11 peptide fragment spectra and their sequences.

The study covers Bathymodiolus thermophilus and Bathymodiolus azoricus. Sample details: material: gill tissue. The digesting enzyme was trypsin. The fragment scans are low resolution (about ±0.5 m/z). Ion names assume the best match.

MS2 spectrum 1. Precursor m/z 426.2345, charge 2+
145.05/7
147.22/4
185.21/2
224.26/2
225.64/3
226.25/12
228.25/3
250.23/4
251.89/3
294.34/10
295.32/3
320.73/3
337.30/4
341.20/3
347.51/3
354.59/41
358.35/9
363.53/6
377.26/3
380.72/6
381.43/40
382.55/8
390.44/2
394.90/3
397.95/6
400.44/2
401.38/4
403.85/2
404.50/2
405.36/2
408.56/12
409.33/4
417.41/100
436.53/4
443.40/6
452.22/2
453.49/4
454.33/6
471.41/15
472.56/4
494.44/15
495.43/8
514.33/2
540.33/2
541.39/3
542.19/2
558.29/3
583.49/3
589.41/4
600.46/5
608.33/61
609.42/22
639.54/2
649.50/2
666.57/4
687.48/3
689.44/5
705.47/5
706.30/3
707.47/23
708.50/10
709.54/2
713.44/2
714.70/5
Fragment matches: 147.22 [y1 +K]; 294.34 [y2 +F]; 381.43 [y3 +S]; 494.44 [y4 +I]; 608.33 [y5 +N]; 707.47 [y6 +V]; 354.59 [y6++]; 145.05 [b2 +GS]; 358.35 [b4 +VN]; 471.41 [b5 +I]; 558.29 [b6 +S]; 705.47 [b7 +F]; 226.25 [b3-H2O]; 341.20 [b4-NH3]; 454.33 [b5-NH3]; 540.33 [b6-H2O]; 541.39 [b6-NH3]; 687.48 [b7-H2O]; 417.41 [prec-H2O++]; 382.55 [y3 iso1]; 472.56 [b5 iso1]; 609.42 [y5 iso1]; 706.30 [b7 iso1]; 708.50 [y6 iso1]
Match: GSVNISFK (0.99)

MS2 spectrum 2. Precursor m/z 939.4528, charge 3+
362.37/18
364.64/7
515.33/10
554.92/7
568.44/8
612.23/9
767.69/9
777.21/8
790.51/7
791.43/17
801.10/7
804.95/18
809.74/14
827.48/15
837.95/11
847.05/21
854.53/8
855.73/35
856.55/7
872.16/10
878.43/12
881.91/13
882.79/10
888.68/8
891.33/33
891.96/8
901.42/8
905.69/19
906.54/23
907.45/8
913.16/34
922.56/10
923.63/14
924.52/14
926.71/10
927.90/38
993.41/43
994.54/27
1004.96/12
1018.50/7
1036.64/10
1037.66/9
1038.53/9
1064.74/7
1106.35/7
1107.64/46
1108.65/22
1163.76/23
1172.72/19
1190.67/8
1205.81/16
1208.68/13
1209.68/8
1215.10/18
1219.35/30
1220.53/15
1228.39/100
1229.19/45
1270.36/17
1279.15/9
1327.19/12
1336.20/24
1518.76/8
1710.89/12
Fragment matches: 362.37 [y3 +TNK]; 791.43 [y7]; 906.54 [y8 +D]; 993.41 [y9 +S]; 1163.76 [y11 +GL]; 804.95 [y15++]; 855.73 [y16++ +T]; 891.33 [y17++ +A]; 923.63 [b9]; 1036.64 [b10 +L]; 1107.64 [b11 +A]; 1208.68 [b12 +T]; 777.21 [b15++ +NDD]; 827.48 [b16++ +T]; 1710.89 [b17 +G]; 1228.39 [b24++]; 881.91 [y17-H2O++]; 905.69 [b9-H2O]; 1018.50 [b10-H2O]; 1190.67 [b12-H2O]; 1219.35 [b24-H2O++]; 907.45 [y8 iso1]; 994.54 [y9 iso1]; 1108.65 [b11 iso1]; 1209.68 [b12 iso1]
Match: APTTPENLVLATNDDTGLSDSDNITNK (0.90)

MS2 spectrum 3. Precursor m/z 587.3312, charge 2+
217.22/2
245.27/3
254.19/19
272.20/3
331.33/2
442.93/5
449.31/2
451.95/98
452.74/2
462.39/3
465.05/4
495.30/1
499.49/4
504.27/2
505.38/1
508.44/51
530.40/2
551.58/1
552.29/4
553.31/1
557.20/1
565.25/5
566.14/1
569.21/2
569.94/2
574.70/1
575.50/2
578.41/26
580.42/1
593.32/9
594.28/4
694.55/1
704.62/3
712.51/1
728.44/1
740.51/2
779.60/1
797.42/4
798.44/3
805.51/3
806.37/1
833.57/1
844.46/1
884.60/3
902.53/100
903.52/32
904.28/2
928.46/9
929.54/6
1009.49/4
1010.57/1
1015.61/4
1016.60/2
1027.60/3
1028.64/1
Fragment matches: 462.39 [y4]; 805.51 [y7 +TIE]; 902.53 [y8 +P]; 451.95 [y8++]; 1015.61 [y9 +L]; 508.44 [y9++]; 272.20 [b3 +ASL]; 1027.60 [b10]; 884.60 [y8-H2O]; 254.19 [b3-H2O]; 1009.49 [b10-H2O]; 578.41 [prec-H2O++]; 806.37 [y7 iso1]; 903.52 [y8 iso1]; 1010.57 [b10-H2O iso1]; 1016.60 [y9 iso1]; 1028.64 [b10 iso1]
Match: ASLPTIEMAIK (0.99)

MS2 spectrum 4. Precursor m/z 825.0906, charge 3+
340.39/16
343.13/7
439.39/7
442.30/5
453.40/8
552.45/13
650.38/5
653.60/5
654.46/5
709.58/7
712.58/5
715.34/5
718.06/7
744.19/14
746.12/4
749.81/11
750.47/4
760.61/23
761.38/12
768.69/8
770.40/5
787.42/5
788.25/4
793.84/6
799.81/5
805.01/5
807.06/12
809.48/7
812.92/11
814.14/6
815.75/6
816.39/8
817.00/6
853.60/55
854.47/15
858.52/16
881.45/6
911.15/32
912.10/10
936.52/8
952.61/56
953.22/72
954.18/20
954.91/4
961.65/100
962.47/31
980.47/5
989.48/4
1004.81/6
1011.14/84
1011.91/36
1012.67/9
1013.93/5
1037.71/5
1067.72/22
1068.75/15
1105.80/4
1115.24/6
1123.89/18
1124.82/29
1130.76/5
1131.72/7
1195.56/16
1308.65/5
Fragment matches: 650.38 [y5]; 760.61 [y13++]; 853.60 [y15++ +GE]; 911.15 [y16++ +D]; 961.65 [y17++ +T]; 1011.14 [y18++ +V]; 1067.72 [y19++ +L]; 749.81 [y20+++ +L]; 340.39 [b3 +LIL]; 453.40 [b4 +L]; 552.45 [b5 +V]; 653.60 [b6 +T]; 768.69 [b7 +D]; 750.47 [b7-H2O]; 936.52 [b9-H2O]; 1123.89 [y20++ or y9]
Match: LILLVTDGEPADIDENDPQHLR (0.90)

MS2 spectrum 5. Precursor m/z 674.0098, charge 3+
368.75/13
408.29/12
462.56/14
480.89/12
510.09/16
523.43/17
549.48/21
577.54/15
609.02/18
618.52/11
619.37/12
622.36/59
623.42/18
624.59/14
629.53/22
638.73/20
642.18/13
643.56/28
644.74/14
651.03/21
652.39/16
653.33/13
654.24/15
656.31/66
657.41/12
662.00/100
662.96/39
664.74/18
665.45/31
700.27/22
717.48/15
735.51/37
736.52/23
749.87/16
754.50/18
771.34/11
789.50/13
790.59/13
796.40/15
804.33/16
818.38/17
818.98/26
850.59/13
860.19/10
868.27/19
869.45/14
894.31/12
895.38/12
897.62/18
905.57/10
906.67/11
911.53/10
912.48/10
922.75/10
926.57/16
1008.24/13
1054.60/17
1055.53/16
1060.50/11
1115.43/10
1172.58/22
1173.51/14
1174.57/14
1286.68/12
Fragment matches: 408.29 [y4]; 523.43 [y5 +D]; 622.36 [y6 +V]; 735.51 [y7 +I]; 905.57 [y9 +GI]; 754.50 [y15++]; 804.33 [y16++ +V]; 868.27 [y17++ +Q]; 1115.43 [b11]; 1172.58 [b12 +G]; 643.56 [b13++ +I]; 700.27 [b14++ +I]; 850.59 [b17++ +VDS]; 894.31 [b18++ +S]; 623.42 [y6 iso1]; 1173.51 [b12 iso1]
Match: DGIQVGDDITTGIIVDSSSK (0.90)

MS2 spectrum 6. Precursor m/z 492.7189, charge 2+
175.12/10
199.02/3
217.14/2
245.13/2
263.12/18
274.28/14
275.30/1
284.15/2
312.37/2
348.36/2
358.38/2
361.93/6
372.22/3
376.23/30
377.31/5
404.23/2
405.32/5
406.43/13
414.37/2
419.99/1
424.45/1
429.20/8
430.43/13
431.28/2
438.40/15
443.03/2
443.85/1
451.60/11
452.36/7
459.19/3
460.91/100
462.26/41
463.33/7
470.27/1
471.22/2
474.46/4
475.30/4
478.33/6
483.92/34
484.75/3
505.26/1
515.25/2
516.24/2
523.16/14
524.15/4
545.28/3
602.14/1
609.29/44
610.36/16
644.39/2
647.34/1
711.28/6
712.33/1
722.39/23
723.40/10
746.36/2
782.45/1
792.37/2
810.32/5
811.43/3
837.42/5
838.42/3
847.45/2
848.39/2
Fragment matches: 175.12 [y1 +R]; 274.28 [y2 +V]; 405.32 [y3 +M]; 462.26 [y4 +G]; 609.29 [y5 +M(+15.99)]; 722.39 [y6 +L]; 837.42 [y7 +D]; 263.12 [b2 +M(+15.99)D]; 376.23 [b3 +L]; 523.16 [b4 +M(+15.99)]; 711.28 [b6 +GM]; 810.32 [b7 +V]; 483.92 [prec-H2O++]; 377.31 [b3 iso1]; 463.33 [y4 iso1]; 524.15 [b4 iso1]; 610.36 [y5 iso1]; 712.33 [b6 iso1]; 723.40 [y6 iso1]; 811.43 [b7 iso1]; 838.42 [y7 iso1]
Match: M(+15.99)DLM(+15.99)GMVR (0.99)

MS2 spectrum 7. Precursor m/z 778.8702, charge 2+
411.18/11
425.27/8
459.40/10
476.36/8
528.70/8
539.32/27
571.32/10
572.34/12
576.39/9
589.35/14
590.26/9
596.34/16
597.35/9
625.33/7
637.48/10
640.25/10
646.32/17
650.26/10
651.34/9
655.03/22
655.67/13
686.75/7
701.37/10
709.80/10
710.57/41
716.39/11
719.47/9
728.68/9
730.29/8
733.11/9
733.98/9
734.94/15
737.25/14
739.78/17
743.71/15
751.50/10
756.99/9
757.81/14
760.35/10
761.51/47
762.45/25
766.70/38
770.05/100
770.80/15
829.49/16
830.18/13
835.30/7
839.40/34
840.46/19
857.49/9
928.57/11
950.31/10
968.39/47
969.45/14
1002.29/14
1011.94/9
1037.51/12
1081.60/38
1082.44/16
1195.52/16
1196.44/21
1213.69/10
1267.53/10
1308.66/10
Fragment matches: 425.27 [y3 +YSR]; 539.32 [y4 +N]; 596.34 [y5 +G]; 710.57 [y6 +N]; 839.40 [y7 +E]; 968.39 [y8 +E]; 1081.60 [y9 +L]; 1195.52 [y10 +N]; 1308.66 [y11 +I]; 655.03 [y11++]; 476.36 [b4]; 589.35 [b5 +L]; 571.32 [b5-H2O]; 572.34 [b5-NH3]; 701.37 [b6-NH3]; 829.49 [b7-H2O]; 770.05 [prec-H2O++]; 840.46 [y7 iso1]; 969.45 [y8 iso1]; 1082.44 [y9 iso1]
Match: FTINLEENGNYSR (0.99)

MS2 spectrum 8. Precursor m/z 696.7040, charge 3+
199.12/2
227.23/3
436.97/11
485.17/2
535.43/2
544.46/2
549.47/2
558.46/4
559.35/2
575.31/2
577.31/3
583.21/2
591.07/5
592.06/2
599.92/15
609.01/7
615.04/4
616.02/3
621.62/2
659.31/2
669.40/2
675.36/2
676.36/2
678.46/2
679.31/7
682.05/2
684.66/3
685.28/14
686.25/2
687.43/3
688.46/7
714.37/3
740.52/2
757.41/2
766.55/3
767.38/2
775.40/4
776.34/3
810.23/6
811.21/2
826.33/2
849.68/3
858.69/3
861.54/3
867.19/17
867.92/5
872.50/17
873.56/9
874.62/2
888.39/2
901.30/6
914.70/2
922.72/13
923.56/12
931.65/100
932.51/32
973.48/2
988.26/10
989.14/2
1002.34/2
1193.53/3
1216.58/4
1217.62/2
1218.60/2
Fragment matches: 575.31 [y5]; 688.46 [y6 +I]; 775.40 [y7 +S]; 872.50 [y8 +P]; 436.97 [y8++]; 973.48 [y9 +T]; 766.55 [y14++]; 810.23 [y15++ +S]; 867.19 [y16++ +N]; 931.65 [y17++ +E]; 988.26 [y18++ +I]; 1216.58 [b11]; 609.01 [b11++]; 849.68 [b16++]; 599.92 [b11-H2O++]; 199.12 [a2]; 922.72 [y17-H2O++ or b17++]; 873.56 [y8 iso1]; 1217.62 [b11 iso1]
Match: IIENSEGDRTTPSIIAFPK (0.99)

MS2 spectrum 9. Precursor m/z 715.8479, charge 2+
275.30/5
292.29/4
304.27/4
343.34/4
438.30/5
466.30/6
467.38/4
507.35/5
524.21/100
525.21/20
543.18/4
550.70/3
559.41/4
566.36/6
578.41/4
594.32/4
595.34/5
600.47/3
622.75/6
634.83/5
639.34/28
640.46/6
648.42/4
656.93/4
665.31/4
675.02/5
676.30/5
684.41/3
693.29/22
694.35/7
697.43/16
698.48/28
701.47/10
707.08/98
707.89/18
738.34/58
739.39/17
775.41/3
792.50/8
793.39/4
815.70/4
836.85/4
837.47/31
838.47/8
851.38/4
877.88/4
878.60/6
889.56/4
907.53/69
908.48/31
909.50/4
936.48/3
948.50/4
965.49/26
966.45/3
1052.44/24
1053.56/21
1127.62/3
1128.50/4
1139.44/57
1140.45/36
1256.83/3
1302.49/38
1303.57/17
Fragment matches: 304.27 [y2 +ER]; 524.21 [y4 +GY]; 639.34 [y5 +D]; 738.34 [y6 +V]; 837.47 [y7 +V]; 965.49 [y8 +Q]; 1052.44 [y9 +S]; 1139.44 [y10 +S]; 1302.49 [y11 +Y]; 292.29 [b2 +KY]; 466.30 [b4 +SS]; 594.32 [b5 +Q]; 693.29 [b6 +V]; 792.50 [b7 +V]; 907.53 [b8 +D]; 1127.62 [b10 +GY]; 507.35 [y4-NH3]; 948.50 [y8-NH3]; 275.30 [b2-NH3]; 676.30 [b6-NH3]; 775.41 [b7-NH3]; 889.56 [b8-H2O]; 438.30 [a4]; 566.36 [a5]; 936.48 [a9]; 707.08 [prec-H2O++]; 525.21 [y4 iso1]; 640.46 [y5 iso1]; 694.35 [b6 iso1]; 739.39 [y6 iso1]; 793.39 [b7 iso1]; 838.47 [y7 iso1]; 908.48 [b8 iso1]; 966.45 [y8 iso1]; 1140.45 [y10 iso1]; 1303.57 [y11 iso1]
Match: KYSSQVVDGYER (0.99)

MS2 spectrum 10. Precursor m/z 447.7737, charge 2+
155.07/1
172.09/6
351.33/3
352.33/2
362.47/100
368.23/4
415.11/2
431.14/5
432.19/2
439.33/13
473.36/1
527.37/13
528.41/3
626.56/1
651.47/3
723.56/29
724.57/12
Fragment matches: 527.37 [y5]; 723.56 [y7 +PV]; 362.47 [y7++]; 172.09 [b2 +GN]; 368.23 [b4 +PV]; 155.07 [b2-NH3]; 351.33 [b4-NH3]; 528.41 [y5 iso1]; 724.57 [y7 iso1]
Match: GNPVPIGLK (0.90)

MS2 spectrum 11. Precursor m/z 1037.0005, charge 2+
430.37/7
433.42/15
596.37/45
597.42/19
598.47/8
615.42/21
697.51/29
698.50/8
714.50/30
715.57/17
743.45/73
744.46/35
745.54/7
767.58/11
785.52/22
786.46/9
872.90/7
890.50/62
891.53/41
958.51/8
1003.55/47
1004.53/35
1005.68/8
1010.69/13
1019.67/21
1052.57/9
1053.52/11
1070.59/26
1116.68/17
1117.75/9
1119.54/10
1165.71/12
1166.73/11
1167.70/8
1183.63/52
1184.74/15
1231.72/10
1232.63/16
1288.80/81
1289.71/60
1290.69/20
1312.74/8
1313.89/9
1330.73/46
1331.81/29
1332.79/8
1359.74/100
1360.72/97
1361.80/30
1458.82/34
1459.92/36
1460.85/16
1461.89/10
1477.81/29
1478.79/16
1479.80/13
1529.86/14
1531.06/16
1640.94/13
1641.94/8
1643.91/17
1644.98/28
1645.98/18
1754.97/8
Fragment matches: 433.42 [y4]; 596.37 [y5 +Y]; 743.45 [y6 +F]; 890.50 [y7 +F]; 1003.55 [y8 +L]; 1116.68 [y9 +I]; 1231.72 [y10 +D]; 1288.80 [y11 +G]; 1359.74 [y12 +A]; 1458.82 [y13 +V]; 1529.86 [y14 +A]; 1643.91 [y15 +N]; 430.37 [b4]; 615.42 [b6 +NA]; 714.50 [b7 +V]; 785.52 [b8 +A]; 1070.59 [b11 +GDI]; 1183.63 [b12 +L]; 1330.73 [b13 +F]; 1477.81 [b14 +F]; 1640.94 [b15 +Y]; 1754.97 [b16 +N]; 697.51 [b7-NH3]; 767.58 [b8-H2O]; 1052.57 [b11-H2O]; 1053.52 [b11-NH3]; 1165.71 [b12-H2O]; 1312.74 [b13-H2O]; 698.50 [b7-NH3 iso1]; 715.57 [b7 iso1]; 744.46 [y6 iso1]; 786.46 [b8 iso1]; 891.53 [y7 iso1]; 1004.53 [y8 iso1]; 1117.75 [y9 iso1]; 1184.74 [b12 iso1]; 1289.71 [y11 iso1]; 1331.81 [b13 iso1]; 1360.72 [y12 iso1]; 1478.79 [b14 iso1]; 1641.94 [b15 iso1]
Match: DSQVNAVAGDILFFYNDGK (0.99)